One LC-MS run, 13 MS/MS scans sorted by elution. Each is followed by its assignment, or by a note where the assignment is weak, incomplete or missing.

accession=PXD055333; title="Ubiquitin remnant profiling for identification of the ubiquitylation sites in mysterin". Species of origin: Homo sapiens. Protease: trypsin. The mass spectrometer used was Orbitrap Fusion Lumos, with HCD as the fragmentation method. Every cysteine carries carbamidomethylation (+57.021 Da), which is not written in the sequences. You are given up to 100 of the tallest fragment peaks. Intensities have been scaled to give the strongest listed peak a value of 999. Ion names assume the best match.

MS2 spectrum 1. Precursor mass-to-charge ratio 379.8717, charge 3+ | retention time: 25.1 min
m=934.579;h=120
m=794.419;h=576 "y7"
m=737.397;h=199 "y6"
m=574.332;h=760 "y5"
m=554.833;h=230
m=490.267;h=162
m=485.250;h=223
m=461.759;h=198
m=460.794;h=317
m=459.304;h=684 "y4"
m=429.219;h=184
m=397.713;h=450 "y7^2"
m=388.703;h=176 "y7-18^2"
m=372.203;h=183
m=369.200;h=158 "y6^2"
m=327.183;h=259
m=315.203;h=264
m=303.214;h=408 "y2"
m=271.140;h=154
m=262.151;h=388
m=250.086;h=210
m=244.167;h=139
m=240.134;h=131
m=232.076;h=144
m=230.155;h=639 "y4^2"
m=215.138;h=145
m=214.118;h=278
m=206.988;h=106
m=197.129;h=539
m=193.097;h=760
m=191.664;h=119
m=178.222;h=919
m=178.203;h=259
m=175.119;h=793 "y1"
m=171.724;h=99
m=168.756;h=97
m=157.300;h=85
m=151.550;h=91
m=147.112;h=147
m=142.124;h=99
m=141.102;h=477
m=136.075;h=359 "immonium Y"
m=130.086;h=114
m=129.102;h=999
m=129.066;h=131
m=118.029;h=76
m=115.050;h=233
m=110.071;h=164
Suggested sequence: TK(+114.04)GYDGVKR
Confidence in the match: high, 99%

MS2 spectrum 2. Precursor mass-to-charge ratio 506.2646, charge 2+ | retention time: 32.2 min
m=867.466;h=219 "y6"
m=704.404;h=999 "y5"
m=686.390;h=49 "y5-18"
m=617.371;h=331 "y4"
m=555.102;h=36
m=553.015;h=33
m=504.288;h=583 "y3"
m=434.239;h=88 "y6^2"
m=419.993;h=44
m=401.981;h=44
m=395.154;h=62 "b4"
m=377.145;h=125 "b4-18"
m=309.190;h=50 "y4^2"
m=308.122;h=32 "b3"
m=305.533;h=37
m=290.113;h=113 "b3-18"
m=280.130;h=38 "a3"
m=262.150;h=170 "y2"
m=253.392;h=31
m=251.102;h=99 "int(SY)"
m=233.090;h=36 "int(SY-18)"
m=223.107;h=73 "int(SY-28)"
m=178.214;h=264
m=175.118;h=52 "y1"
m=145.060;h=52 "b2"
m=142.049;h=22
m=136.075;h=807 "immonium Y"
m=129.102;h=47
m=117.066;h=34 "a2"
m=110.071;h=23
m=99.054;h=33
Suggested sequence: GSYSIK(+114.04)SR
Confidence in the match: high, 99%

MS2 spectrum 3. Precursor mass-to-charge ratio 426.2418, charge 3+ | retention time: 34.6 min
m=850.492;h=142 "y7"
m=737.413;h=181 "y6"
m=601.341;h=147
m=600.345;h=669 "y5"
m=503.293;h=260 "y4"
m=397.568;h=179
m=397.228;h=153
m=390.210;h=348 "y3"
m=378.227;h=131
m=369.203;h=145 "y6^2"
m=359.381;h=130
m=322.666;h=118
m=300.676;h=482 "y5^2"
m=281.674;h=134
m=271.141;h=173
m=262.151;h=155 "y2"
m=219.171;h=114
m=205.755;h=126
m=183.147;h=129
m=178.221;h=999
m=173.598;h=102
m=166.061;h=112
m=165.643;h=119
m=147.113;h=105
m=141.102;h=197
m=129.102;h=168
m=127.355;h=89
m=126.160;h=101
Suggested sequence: SPK(+114.04)IHPLQSR
Confidence in the match: high, 99%

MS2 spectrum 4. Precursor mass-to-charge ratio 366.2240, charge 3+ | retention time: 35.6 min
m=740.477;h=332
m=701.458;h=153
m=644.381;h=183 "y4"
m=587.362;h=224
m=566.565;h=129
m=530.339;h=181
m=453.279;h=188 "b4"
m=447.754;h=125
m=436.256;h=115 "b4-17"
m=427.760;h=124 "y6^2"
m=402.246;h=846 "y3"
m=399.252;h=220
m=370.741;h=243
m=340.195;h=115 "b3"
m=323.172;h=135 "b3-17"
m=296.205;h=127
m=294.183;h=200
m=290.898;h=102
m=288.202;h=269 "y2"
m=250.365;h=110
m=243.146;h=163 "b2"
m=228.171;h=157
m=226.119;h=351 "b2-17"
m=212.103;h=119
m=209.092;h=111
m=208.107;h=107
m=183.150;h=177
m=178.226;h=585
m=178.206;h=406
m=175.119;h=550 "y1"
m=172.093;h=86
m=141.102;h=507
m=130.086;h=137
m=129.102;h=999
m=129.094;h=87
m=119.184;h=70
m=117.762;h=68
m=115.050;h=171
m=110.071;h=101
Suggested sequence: KNPLK(+114.04)NLR
Confidence in the match: high, 99%

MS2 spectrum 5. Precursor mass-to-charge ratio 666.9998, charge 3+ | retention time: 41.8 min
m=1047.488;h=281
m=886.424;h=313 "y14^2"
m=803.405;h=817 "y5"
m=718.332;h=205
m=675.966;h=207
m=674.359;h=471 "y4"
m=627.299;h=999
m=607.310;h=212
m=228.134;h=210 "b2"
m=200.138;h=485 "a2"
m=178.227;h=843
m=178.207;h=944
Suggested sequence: NIVQHTTDSSLEEK(+114.04)QR
Confidence in the match: low, 60%

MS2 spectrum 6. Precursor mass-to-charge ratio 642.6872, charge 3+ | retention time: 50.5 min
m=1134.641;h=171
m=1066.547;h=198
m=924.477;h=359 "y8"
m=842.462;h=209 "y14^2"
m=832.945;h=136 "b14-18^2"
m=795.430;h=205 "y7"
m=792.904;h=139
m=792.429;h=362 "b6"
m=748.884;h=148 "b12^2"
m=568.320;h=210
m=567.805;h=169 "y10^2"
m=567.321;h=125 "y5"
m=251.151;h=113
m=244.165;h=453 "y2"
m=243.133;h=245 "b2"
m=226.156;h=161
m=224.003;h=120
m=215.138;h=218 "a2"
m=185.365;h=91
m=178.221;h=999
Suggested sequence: IELHGK(+114.04)PIEVEHSVPK
Confidence in the match: fairly high, 90%

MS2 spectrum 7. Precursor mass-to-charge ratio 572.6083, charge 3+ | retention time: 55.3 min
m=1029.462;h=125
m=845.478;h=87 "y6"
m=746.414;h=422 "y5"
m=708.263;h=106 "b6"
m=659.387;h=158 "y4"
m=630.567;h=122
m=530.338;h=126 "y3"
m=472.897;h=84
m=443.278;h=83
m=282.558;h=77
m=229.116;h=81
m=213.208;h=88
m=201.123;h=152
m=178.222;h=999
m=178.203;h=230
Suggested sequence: METQSMYVSELK(+114.04)R
Confidence in the match: fairly high, 90%

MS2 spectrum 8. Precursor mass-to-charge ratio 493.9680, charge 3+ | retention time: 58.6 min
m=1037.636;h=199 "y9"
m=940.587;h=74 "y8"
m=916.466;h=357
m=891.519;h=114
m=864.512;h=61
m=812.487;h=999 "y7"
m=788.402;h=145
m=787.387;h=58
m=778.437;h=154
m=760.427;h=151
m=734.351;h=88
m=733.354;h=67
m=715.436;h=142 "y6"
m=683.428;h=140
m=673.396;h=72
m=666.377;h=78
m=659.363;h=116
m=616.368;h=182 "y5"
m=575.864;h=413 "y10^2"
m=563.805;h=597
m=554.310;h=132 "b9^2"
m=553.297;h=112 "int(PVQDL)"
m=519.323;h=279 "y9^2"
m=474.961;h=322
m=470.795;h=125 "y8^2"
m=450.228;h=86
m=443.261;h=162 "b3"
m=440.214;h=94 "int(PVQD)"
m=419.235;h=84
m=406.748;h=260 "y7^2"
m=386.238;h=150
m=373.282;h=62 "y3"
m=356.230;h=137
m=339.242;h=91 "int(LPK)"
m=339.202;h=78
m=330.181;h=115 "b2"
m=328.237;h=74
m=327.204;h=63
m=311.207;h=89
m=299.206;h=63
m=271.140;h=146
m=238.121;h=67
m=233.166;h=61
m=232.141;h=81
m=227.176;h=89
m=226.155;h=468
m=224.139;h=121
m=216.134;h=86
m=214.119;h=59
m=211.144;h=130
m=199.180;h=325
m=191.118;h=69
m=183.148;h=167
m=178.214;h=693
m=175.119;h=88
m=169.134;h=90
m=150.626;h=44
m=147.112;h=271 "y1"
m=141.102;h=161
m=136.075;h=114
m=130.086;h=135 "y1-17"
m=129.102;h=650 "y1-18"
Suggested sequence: SK(+114.04)LPKPVQDLIK
Confidence in the match: high, 99%

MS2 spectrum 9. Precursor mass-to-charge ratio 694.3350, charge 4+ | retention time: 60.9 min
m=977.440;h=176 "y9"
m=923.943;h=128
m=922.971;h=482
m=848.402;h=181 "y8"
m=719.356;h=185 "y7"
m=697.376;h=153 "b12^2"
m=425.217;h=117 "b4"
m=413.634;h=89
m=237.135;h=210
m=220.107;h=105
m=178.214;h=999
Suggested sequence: HSLSSTK(+114.04)LLSPQMSGEEEDSDLAAK
Confidence in the match: low, 60%

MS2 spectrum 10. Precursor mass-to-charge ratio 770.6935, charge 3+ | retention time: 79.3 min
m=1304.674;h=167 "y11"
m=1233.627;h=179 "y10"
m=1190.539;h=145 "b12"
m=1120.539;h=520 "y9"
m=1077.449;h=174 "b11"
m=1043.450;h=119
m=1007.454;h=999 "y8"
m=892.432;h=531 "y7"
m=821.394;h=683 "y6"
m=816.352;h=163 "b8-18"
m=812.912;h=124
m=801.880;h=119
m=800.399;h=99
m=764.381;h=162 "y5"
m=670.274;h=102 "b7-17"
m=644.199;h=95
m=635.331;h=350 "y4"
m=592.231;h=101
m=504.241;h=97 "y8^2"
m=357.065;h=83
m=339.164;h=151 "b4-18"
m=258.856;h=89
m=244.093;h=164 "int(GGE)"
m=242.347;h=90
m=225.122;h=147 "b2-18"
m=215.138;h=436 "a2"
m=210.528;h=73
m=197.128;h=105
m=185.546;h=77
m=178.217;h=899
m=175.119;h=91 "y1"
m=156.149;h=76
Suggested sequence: ELGGESNFGDALLDAGESMK(+114.04)R
Confidence in the match: fairly high, 90%

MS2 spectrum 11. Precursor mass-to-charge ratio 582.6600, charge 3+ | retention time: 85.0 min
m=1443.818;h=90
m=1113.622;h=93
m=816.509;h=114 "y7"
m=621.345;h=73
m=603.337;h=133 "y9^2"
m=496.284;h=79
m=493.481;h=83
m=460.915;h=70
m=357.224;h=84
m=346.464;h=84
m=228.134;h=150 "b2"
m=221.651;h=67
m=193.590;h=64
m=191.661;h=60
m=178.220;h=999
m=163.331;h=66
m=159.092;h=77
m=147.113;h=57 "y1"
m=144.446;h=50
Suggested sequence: VQVDVK(+114.04)M(+15.99)AILQIMK
Confidence in the match: medium, 80%

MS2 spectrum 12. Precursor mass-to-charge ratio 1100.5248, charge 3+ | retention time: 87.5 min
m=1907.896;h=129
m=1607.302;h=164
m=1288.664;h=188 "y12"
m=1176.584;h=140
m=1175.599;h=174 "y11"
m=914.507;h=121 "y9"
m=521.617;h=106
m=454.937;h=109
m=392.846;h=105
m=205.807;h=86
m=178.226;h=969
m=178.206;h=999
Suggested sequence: SK(+114.04)DYEFM(+15.99)WNPHLGYILTCPSNLGTGLR
Confidence in the match: low, 60%

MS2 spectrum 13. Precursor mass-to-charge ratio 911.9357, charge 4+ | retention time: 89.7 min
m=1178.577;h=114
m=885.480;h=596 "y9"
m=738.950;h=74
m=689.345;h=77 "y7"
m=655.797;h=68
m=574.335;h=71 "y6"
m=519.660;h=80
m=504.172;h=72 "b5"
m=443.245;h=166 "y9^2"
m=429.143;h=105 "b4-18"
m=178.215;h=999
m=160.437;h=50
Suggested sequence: (+42.01)-MDSAGQDINLNSPNK(+114.04)GLLSDSMTDVPVDTGVAAR
Confidence in the match: low, 60%